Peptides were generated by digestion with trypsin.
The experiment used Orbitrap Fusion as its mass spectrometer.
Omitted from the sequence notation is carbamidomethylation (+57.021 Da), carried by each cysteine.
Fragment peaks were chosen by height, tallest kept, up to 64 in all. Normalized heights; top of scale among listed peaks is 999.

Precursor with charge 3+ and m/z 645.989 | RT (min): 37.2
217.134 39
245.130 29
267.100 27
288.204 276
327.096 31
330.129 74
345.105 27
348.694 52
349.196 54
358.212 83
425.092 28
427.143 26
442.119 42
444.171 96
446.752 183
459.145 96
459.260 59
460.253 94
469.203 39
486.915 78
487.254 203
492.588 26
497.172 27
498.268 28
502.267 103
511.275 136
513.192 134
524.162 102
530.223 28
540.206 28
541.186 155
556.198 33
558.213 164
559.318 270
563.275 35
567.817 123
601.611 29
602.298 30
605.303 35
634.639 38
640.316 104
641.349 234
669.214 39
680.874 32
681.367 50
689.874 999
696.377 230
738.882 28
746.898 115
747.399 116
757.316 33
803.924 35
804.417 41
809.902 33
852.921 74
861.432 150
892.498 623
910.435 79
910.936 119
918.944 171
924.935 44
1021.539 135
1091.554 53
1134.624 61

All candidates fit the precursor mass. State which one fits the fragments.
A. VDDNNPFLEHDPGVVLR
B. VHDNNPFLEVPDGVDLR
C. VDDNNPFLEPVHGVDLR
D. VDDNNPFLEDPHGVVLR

VDDNNPFLEPVHGVDLR, listed as C.

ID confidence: 99%
What each peak is:
ion	m/z
y12(2+)	689.874
y8	892.498
y2	288.204
y5	559.318
y11(2+)	641.349
y6	696.377
PFLE internal	487.254
y8(2+)	446.752
y16(2+)	918.944
b5	558.213
b5-17	541.186
y15(2+)	861.432
y9(2+)	511.275
y9	1021.539
y10(2+)	567.817
y16-17(2+) isotope	910.936
y13(2+) isotope	747.399
y13(2+)	746.898
prec-17(3+)	640.316
y9-18(2+)	502.267
b4	444.171
DDNN internal	459.145
PFL internal	358.212
y16-17(2+)	910.435
y15-17(2+)	852.921
b3	330.129
y10	1134.624
y6(2+)	348.694
y12-17(2+)	681.367
PF-28 internal	217.134
PVHGVD internal	605.303
y14(2+)	803.924
y12-18(2+)	680.874
PF internal	245.130
b5-18	540.206
a5	530.223
DDN internal	345.105
b4-17	427.143